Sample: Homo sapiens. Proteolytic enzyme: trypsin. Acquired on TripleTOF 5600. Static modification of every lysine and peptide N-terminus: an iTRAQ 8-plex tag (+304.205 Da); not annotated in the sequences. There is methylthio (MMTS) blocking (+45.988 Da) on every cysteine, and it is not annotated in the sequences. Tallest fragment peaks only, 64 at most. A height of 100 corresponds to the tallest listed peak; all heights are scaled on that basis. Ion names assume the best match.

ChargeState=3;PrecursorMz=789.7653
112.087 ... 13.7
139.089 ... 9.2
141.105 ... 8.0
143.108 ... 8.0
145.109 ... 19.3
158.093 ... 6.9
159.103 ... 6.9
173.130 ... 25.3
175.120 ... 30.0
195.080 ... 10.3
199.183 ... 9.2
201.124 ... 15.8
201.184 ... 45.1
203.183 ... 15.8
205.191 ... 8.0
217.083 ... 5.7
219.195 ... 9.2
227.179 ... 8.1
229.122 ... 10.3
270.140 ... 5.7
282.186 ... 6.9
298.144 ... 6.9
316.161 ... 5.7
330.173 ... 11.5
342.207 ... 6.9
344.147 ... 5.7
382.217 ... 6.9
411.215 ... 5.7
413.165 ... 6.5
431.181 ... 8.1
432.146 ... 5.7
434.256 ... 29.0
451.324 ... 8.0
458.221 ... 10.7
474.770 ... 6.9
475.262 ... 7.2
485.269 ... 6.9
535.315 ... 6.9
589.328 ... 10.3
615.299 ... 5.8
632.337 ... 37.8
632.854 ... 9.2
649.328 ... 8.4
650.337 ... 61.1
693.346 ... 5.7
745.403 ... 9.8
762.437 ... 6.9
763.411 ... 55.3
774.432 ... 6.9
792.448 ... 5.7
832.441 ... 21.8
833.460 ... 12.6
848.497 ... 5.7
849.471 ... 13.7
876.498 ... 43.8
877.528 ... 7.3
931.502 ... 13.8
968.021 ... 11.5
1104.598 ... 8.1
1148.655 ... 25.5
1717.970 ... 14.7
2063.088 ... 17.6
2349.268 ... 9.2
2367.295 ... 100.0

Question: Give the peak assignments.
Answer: 112.087 (immonium R-NH3) | 158.093 (y1-NH3) | 173.130 (SL-CO internal) | 175.120 (y1) | 201.124 (SL internal) | 217.083 (TD internal) | 344.147 (LDD internal) | 434.256 (b1) | 474.770 (y8^2) | 632.337 (y11^2) | 650.337 (b3) | 745.403 (b4-H2O) | 762.437 (y6) | 763.411 (b4) | 832.441 (y7-NH3) | 849.471 (y7) | 876.498 (b5) | 931.502 (y8-NH3) | 1104.598 (b7) | 1148.655 (y10) | 1717.970 (y15) | 2367.295 (precursor)

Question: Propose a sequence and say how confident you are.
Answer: ETDLLLDDSLVSIFGNRR, probability 99%